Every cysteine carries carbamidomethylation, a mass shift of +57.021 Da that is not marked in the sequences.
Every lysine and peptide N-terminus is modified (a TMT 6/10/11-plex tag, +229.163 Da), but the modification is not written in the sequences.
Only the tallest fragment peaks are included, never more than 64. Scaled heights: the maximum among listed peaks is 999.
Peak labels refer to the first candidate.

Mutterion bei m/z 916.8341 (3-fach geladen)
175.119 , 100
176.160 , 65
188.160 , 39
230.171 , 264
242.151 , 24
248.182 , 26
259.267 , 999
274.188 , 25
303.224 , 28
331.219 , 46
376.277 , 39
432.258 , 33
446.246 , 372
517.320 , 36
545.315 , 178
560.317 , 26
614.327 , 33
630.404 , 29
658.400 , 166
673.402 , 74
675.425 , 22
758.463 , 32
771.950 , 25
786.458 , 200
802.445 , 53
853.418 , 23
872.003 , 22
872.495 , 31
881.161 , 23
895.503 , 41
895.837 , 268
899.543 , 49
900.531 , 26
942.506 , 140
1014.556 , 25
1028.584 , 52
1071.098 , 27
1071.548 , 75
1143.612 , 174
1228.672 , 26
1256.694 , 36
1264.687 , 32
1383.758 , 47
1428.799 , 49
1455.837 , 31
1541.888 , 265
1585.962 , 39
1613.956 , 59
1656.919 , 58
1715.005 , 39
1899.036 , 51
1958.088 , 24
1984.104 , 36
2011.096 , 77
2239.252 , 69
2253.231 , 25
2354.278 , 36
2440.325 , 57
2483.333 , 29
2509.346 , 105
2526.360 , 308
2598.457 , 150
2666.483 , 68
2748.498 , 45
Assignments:
175.119,y1
230.171,cleaved tag
274.188,y2
303.224,a1
331.219,b1
432.258,y4
446.246,b2
517.320,a3
545.315,b3
560.317,y5
630.404,a4
658.400,b4
673.402,y6
758.463,a5
786.458,b5
802.445,y7
872.003,b11²⁺
895.503,precursor-CH4SO³⁺
899.543,b6
942.506,y9-CH4SO
1028.584,b7
1071.548,y10-CH4SO
1143.612,b8
1256.694,b9
1428.799,y11-CH4SO
1541.888,y12-CH4SO
1585.962,a10
1613.956,b10
1656.919,y13-CH4SO
1899.036,y15-CH4SO
2239.252,y18-CH4SO
2253.231,b16-CH4SO
2354.278,y19-CH4SO
2748.498,precursor
Possible peptides:
#1 TDVLQLEDLKEGM(+15.99)ELQGTVR | 0.99
Molecular formula: C112[13C]8H204N28[15N]2O40S
Monoisotopic mass: 2747.4781 Da
Mass error: +0.9 ppm
Matched intensity: 52%
Backbone bonds with an ion: 17 of 19
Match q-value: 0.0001
Taxon: Bacillus subtilis
Observed mass: 2747.480 Da
Stretches of unproven order: G12-M13, G17-T18

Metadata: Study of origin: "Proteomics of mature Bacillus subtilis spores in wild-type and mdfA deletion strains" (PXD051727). Sampled organism(s): Bacillus subtilis PY79. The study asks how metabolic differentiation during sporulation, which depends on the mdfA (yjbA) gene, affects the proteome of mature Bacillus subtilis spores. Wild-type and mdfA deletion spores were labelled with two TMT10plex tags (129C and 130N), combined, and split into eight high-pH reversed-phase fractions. Sample details: strain: PY79; material: mature spores; extract: high pH reversed-phase peptide fraction; fraction: 3. Digest: trypsin. Which instrument? Orbitrap Fusion.